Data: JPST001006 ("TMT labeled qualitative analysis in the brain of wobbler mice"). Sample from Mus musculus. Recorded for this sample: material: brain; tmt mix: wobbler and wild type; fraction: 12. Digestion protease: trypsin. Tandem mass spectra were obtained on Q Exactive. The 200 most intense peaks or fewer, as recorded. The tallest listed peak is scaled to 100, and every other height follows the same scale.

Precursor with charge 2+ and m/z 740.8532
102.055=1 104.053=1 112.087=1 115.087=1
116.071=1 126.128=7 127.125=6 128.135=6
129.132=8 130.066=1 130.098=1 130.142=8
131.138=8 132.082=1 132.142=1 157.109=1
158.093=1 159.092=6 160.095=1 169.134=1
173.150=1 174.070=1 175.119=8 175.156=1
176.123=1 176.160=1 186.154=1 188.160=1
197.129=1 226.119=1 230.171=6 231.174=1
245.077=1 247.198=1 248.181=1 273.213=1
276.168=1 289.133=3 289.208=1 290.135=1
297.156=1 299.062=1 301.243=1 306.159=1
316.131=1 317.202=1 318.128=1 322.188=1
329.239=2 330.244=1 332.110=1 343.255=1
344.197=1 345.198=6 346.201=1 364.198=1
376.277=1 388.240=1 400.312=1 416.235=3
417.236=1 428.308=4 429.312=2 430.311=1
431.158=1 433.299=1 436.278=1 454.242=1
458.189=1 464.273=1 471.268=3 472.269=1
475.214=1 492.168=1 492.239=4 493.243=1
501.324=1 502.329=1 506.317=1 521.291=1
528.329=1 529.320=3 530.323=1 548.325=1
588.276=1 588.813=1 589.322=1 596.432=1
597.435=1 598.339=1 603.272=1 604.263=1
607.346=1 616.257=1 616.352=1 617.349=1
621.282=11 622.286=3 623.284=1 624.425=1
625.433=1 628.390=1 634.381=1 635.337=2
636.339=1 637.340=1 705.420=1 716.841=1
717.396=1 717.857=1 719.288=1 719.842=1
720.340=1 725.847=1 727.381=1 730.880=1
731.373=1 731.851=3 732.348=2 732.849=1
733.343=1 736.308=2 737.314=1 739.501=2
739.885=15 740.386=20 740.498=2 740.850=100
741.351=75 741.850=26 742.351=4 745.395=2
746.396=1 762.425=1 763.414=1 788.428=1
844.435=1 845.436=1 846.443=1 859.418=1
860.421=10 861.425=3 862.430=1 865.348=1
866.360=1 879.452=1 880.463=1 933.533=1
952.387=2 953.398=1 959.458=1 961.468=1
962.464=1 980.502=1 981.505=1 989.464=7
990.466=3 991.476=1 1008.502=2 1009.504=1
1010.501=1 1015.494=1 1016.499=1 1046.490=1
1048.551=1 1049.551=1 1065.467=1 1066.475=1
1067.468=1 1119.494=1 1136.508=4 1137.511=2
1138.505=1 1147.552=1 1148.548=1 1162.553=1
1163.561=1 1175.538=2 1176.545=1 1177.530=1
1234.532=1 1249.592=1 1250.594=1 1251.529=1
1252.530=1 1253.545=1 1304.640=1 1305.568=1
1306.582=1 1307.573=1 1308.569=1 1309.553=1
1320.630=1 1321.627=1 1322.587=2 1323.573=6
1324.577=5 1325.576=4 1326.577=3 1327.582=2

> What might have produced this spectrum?
(+229.16)-DALSEDEWMR
ID confidence: high, 99%

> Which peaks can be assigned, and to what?
102.055 (imm(E)) | 104.053 (imm(M)) | 112.087 (imm(R-NH3)) | 126.128 (tag reporter) | 127.125 (tag reporter) | 128.135 (tag reporter) | 129.132 (tag reporter) | 130.142 (tag reporter) | 131.138 (tag reporter) | 132.142 (tag reporter iso1) | 157.109 (y1-H2O) | 158.093 (y1-NH3) | 159.092 (imm(W)) | 160.095 (imm(W) iso1) | 175.119 (y1) | 176.123 (y1 iso1) | 230.171 (tag ion) | 231.174 (tag ion iso1) | 245.077 (int(ED)) | 289.133 (y2-NH3) | 290.135 (int(WM-CO)) | 306.159 (y2) | 316.131 (int(EW)) | 317.202 (a1) | 318.128 (int(WM)) | 332.110 (int(SED)) | 345.198 (b1) | 346.201 (b1 iso1) | 388.240 (a2) | 416.235 (b2) | 417.236 (b2 iso1) | 431.158 (int(DEW)) | 475.214 (y3-NH3) | 492.239 (y3) | 493.243 (y3 iso1) | 501.324 (a3) | 502.329 (a3 iso1) | 529.320 (b3) | 530.323 (b3 iso1) | 598.339 (b4-H2O) | 603.272 (y4-H2O) | 616.352 (b4) | 621.282 (y4) | 622.286 (y4 iso1) | 623.284 (y4 iso2) | 717.396 (a5) | 719.288 (y5-NH3) | 727.381 (b5-H2O) | 731.851 (prec-H2O^2) | 732.348 (prec-H2O^2 iso1) | 732.849 (prec-H2O^2 iso2) | 736.308 (y5) | 737.314 (y5 iso1) | 740.850 (prec^2) | 741.351 (prec^2 iso1) | 741.850 (prec^2 iso2) | 742.351 (prec^2 iso3) | 745.395 (b5) | 746.396 (b5 iso1) | 860.421 (b6) | 861.425 (b6 iso1) | 862.430 (b6 iso2) | 865.348 (y6) | 952.387 (y7) | 953.398 (y7 iso1) | 961.468 (a7) | 962.464 (a7 iso1) | 989.464 (b7) | 990.466 (b7 iso1) | 991.476 (b7 iso2) | 1065.467 (y8) | 1066.475 (y8 iso1) | 1136.508 (y9) | 1137.511 (y9 iso1) | 1138.505 (y9 iso2) | 1147.552 (a8) | 1148.548 (a8 iso1) | 1175.538 (b8) | 1176.545 (b8 iso1) | 1306.582 (b9)

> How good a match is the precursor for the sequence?
The expected m/z is 740.8506, making the error +3.5 ppm.